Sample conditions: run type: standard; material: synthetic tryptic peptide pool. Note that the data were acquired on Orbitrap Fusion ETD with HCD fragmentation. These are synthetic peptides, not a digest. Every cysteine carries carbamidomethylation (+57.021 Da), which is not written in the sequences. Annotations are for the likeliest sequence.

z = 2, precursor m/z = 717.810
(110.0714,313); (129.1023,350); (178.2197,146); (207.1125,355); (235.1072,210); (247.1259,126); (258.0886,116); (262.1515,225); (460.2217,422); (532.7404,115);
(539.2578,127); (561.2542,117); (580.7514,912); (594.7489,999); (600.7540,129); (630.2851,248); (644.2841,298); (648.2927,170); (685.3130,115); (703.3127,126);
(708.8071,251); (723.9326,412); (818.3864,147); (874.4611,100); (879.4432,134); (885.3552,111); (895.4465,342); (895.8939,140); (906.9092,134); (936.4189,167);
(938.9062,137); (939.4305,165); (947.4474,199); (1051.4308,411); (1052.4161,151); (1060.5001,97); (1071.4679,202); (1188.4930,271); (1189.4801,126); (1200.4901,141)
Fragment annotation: 247.13: y2 | 885.36: y7 | 1071.47: y9 | 1200.49: y10 | 600.75: y10(2+) | 235.11: b2 | 936.42: b8 | 1051.43: b9 | 1188.49: b10 | 594.75: b10(2+) | 644.28: b11(2+) | 207.11: a2 | 708.81: parent-H2O(2+) | 110.07: immonium H | 1189.48: b10+i
Peptide matches:
1. SFESVDRDDHVE (very strong, 99%)
PTMs: none | Intensity explained: 43% | Bonds covered: 7 of 11 | Termini: one end was not made by the enzyme